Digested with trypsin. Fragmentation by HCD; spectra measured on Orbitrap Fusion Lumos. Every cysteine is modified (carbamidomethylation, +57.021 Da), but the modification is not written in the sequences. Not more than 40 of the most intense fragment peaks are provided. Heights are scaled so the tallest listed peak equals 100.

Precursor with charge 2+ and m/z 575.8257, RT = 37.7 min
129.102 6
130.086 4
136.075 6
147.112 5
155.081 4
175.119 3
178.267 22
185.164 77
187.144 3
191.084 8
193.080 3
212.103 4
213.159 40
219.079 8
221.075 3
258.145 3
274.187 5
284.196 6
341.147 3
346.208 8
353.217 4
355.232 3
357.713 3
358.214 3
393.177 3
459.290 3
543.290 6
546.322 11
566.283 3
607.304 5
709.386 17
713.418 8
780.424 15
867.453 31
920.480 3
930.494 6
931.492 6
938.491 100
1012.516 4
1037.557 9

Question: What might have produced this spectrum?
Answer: LVASAYSIAQK (prob. 99%)

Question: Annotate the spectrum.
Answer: 129.102 = y1-H2O, 130.086 = y1-NH3, 136.075 = Y immonium, 147.112 = y1, 185.164 = a2, 213.159 = b2, 258.145 = y2-NH3, 284.196 = b3, 346.208 = y3, 353.217 = b4-H2O, 393.177 = internal-ASAY, 459.290 = y4, 546.322 = y5, 709.386 = y6, 780.424 = y7, 867.453 = y8, 920.480 = y9-H2O, 938.491 = y9, 1037.557 = y10

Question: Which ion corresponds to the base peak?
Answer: The peak at m/z 938.491 is assigned to y9, which represents the last 9 residues (ASAYSIAQK), charge 1+.

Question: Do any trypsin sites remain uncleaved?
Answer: No missed cleavages.

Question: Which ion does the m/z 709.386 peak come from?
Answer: m/z 709.386 is due to y6, that is, the last 6 residues (YSIAQK), charge 1+.

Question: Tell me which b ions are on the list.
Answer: b2 and b3.